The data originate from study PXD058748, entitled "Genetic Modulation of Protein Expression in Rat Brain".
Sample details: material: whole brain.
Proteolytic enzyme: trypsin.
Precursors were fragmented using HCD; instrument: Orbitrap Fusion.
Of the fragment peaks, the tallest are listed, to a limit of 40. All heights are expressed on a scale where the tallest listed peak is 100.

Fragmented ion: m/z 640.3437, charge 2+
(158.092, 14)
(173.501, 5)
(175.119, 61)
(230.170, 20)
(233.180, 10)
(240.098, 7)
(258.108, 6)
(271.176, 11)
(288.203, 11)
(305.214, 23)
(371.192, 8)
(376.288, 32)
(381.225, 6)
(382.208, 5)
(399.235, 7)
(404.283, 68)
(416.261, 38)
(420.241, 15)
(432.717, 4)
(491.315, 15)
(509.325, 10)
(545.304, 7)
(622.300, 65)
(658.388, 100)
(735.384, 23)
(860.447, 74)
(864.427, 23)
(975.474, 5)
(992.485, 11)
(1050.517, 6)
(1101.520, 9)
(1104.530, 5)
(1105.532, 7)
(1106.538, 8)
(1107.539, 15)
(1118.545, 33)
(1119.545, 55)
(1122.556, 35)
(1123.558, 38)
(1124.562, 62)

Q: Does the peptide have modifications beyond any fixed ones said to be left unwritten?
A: Yes, the peptide is modified: a TMTpro tag on the N-terminus.

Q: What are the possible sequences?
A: (tmtpro)-DSDIEQLR
Match probability: 99%
Close rivals: none

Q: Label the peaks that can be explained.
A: 175.119 [y1], 288.203 [y2], 416.261 [y3], 545.304 [y4], 658.388 [y5], 860.447 [y7], 420.241 [b1], 622.300 [b3], 735.384 [b4], 864.427 [b5], 992.485 [b6], 158.092 [y1-NH3], 271.176 [y2-NH3], 399.235 [y3-NH3], 240.098 [int. EQ-H2O], 258.108 [int. EQ], 371.192 [int. IEQ], 305.214 [intact tag]

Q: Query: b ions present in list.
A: b1, b3, b4, b5 and b6.